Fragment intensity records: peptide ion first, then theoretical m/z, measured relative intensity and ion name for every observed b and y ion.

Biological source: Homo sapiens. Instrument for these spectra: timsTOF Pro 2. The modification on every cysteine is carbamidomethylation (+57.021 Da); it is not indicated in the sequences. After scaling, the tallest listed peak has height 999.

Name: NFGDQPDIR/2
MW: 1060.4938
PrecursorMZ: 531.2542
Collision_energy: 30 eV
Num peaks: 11
262.119 125 b(2)
288.203 548 y(2)
319.140 102 b(3)
403.230 90 y(3)
434.167 180 b(4)
500.283 212 y(4)
562.226 196 b(5)
628.341 999 y(5)
743.368 208 y(6)
800.390 811 y(7)
947.458 172 y(8)

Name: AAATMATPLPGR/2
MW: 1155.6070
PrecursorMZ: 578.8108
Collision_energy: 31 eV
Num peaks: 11
315.166 121 b(4)
329.193 280 y(3)
446.207 201 b(5)
517.244 83 b(6)
539.330 999 y(5)
640.378 878 y(6)
711.415 764 y(7)
842.455 284 y(8)
925.481 87 b(10)
943.503 280 y(9)
1014.540 208 y(10)

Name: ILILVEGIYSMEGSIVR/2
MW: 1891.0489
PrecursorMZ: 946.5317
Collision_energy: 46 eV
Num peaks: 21
227.175 602 b(2)
274.187 150 y(2)
340.259 534 b(3)
387.271 404 y(3)
453.344 438 b(4)
474.303 376 y(4)
531.325 198 y(5)
552.412 212 b(5)
660.367 198 y(6)
681.455 390 b(6)
738.476 144 b(7)
791.408 178 y(7)
851.560 171 b(8)
878.440 253 y(8)
1041.503 999 y(9)
1154.587 335 y(10)
1211.609 335 y(11)
1340.651 363 y(12)
1439.720 178 y(13)
1552.804 144 y(14)
1665.888 164 y(15)